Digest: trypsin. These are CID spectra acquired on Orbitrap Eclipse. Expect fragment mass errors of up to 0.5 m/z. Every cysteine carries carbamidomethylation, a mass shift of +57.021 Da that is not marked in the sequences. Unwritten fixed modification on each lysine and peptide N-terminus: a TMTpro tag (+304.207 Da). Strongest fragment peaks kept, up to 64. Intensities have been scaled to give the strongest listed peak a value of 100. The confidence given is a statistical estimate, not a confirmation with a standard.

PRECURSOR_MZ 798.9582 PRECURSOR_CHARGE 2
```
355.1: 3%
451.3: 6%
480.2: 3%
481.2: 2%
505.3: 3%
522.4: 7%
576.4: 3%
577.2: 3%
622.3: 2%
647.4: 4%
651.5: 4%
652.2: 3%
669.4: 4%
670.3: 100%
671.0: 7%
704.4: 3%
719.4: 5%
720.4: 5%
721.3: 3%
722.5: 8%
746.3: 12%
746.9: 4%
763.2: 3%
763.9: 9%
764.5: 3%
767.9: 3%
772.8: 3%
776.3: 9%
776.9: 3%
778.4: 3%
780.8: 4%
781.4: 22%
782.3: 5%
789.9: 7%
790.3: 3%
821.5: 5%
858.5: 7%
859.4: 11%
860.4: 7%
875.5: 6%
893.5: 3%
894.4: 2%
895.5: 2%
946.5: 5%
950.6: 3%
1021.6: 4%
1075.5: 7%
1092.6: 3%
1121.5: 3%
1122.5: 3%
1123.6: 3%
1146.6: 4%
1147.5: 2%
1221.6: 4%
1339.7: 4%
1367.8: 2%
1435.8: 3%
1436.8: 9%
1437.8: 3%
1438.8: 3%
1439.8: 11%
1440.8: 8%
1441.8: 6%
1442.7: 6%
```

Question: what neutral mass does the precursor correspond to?
Evaluating 2 × (m/z − 1.00728) gives 1595.902 Da.

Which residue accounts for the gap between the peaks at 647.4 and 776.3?
Spacing 128.9 -> glutamate (E), residue mass 129.0.

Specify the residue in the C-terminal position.
K = lysine.

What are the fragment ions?
776.3 b5 | 722.5 y4 | 1075.5 b8 | 522.4 y2 | 451.3 y1 | 875.5 b6 | 821.5 y5 | 946.5 b7 | 647.4 b4 | 1146.6 b9 | 1021.6 y7 | 1221.6 y9 | 651.5 y3 | 1092.6 y8 | 576.4 b3 | 704.4 y4-H2O | 950.6 y6 | 1147.5 b9 iso1

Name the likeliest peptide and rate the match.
{"AEAAEVAEAK": "99%"}

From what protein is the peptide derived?
Ribonuclease E (KY5_2715c, A0A291Q8D8), residues 1101 to 1110.